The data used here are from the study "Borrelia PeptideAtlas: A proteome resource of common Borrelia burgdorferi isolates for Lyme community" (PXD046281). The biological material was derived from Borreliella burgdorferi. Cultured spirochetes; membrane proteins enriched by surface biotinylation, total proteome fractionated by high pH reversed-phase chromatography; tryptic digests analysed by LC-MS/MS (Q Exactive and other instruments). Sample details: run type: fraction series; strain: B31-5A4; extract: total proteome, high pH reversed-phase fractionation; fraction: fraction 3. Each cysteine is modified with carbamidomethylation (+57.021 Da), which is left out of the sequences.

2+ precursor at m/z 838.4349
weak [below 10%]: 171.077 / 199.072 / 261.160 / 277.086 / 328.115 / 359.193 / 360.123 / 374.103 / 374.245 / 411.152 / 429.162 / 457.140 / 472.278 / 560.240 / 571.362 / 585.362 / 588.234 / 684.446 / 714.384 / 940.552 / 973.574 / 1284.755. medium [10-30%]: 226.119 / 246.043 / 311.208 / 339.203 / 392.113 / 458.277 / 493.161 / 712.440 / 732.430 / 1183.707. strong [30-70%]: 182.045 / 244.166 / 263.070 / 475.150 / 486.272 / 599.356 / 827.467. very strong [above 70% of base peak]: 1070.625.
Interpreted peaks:
199.072  b2-CH4SO
226.119  int(PGA)
244.166  y2
261.160  int(IF)
263.070  b2
277.086  int(M(+15.99)E)
328.115  b3-CH4SO
339.203  int(LPGA)
359.193  y3
374.103  b3-H2O
374.245  int(IFI)
392.113  b3
429.162  b4-CH4SO
472.278  y4
475.150  b4-H2O
486.272  int(PGAIF)
493.161  b4
585.362  y5
588.234  b5-H2O
599.356  int(PGAIFI)
732.430  y6
973.574  y9
1070.625  y10
1183.707  y11
1284.755  y12
Top candidate: DM(+15.99)ETLPGAIFIIDPK 0.99
Modified residues: oxidation on M2
Chemical formula: C76H122N16O24S
Theoretical neutral mass: 1674.8539 Da
Mass error: +0.8 ppm
Explained intensity: 71%
Measured neutral mass: 1674.855 Da